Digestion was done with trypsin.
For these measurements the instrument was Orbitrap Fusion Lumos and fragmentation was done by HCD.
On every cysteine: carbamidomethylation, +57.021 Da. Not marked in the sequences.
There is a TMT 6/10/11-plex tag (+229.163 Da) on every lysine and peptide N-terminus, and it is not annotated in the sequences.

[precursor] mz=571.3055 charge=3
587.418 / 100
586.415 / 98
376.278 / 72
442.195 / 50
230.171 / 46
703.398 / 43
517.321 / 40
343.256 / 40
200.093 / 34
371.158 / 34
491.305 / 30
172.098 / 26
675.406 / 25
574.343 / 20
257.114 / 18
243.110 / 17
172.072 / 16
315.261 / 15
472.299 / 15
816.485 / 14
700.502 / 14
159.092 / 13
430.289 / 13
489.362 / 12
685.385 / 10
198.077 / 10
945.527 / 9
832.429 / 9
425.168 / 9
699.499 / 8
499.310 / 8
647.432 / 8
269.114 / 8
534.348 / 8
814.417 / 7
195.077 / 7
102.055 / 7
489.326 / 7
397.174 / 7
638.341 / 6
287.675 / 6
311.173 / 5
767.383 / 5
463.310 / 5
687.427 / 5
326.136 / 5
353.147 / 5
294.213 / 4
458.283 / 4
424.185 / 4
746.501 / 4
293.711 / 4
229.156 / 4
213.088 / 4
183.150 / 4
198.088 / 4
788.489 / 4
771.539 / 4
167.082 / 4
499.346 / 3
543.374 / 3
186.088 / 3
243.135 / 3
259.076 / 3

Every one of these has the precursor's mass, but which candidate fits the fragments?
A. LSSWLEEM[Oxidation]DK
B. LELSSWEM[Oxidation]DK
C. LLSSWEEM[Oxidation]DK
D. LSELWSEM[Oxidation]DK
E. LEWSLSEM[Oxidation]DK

A: LSSWLEEM[Oxidation]DK. Matching b and y ions: 10 for A, 7 for B, 8 for C, 7 for D and 7 for E.

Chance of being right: 99%
Assignments:
102.055  immonium E
159.092  immonium W
230.171  whole tag
315.261  a1
343.256  b1
376.278  y1
430.289  b2
489.326  a3
491.305  y2
499.310  b3-H2O
517.321  b3
574.343  y3-CH4SO
638.341  y3
675.406  a4
685.385  b4-H2O
703.398  b4
767.383  y4
788.489  a5
816.485  b5
832.429  y5-CH4SO
945.527  b6